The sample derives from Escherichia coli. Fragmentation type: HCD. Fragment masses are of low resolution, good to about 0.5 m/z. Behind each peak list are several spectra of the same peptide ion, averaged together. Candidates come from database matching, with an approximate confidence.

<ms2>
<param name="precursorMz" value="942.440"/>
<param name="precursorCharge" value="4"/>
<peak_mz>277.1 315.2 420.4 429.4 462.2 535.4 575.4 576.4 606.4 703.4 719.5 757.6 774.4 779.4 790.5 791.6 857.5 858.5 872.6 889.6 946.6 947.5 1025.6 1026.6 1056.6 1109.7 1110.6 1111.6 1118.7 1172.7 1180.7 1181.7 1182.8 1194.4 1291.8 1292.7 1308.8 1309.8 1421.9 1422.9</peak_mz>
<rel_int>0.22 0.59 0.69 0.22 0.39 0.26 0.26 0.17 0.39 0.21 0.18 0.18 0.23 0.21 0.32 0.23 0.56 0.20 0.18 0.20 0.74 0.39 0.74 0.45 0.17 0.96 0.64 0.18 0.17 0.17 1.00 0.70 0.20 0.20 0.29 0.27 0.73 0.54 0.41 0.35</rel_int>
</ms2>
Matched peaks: 420.4 [b9++], 429.4 [y7++], 857.5 [y7+], 858.5 [y7+ isotope], 1025.6 [y9+], 1026.6 [y9+ isotope], 1172.7 [y10+], 1194.4 [y33+++]
Putative IDs:
- ADPLEQGAGDQGLMFGYATN[Deamidated]ETDVLM[Oxidation]PAPITYAHR: 30%
- ADPLEQGAGDQGLM[Oxidation]FGYATN[Deamidated]ETDVLMPAPITYAHR: 25%
- another sequence or form: 45%